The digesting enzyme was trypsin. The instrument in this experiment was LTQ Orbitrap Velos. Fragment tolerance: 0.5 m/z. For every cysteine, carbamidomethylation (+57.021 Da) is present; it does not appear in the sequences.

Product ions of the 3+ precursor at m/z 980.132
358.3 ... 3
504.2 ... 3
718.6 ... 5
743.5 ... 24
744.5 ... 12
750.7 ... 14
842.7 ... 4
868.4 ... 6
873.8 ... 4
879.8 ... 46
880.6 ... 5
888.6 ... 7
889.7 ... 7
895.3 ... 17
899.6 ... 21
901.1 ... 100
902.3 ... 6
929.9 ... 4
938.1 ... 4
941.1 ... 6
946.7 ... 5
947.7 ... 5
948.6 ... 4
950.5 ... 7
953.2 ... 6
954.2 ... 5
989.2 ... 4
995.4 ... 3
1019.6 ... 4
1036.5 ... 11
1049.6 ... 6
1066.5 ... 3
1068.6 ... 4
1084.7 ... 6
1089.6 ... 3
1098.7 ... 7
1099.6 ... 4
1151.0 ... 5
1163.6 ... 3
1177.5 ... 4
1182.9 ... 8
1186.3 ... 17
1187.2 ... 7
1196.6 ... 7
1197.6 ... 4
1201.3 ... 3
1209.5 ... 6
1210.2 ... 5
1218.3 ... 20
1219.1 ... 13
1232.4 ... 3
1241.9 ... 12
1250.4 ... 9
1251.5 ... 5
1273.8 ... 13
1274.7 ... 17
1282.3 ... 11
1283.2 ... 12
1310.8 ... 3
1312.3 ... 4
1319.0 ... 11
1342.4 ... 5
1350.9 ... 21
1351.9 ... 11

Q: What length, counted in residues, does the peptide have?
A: A total of 26 residues.

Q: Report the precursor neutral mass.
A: The value is 2937.374 Da, the product of (m/z − 1.00728) and 3.

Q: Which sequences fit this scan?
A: THHQANNFNVFEGM[+15.9949]VCHGVPVATISR, very strong

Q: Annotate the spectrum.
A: 504.2 = b4, 743.5 = y7, 744.5 = y7 iso1, 750.7 = y14++ or y20+++, 842.7 = y8, 879.8 = y16-H2O++, 888.6 = y16++, 899.6 = y9, 901.1 = y24+++, 938.1 = y17++, 950.5 = b8, 1019.6 = y10-NH3, 1036.5 = y10, 1068.6 = y19++, 1098.7 = b19++, 1163.6 = b10, 1182.9 = y21++, 1218.3 = y22++, 1232.4 = b22++, 1282.3 = y23++, 1310.8 = b11, 1350.9 = y24++